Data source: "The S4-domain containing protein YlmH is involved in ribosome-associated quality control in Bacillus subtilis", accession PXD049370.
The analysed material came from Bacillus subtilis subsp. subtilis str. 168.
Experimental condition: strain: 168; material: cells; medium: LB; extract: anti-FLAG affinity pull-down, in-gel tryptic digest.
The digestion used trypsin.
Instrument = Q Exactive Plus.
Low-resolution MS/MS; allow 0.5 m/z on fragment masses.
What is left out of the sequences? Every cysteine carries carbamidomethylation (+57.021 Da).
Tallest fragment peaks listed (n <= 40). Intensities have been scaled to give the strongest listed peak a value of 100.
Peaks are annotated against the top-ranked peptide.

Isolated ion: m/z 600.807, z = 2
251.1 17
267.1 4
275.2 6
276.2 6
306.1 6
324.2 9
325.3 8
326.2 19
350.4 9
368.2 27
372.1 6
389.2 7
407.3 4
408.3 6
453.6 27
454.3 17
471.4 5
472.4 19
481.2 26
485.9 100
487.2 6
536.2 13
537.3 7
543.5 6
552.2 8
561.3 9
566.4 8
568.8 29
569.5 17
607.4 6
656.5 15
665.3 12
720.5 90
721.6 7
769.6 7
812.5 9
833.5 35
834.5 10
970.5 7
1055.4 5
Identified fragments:
y2	275.2
y3	389.2
y4	536.2
y5	607.4
y6	720.5
y7	833.5
y8	970.5
y8++	485.9
b3	368.2
b4	481.2
b6	665.3
b7	812.5
a5	566.4
y6 isotope	721.6
y7 isotope	834.5
Top candidate: TEHLLAM(ox)NQK
Match confidence: 99%
Modifications: oxidation on M7; Chemical formula: C50H85N15O17S; Monoisotopic mass: 1199.5969 Da; Bonds covered: 7 of 9; From protein: PhoH-like protein (phoH, P46343); Residues: 2-11; Protein's organism: Bacillus subtilis; Stretches of unproven order: T1-E2, Q9-K10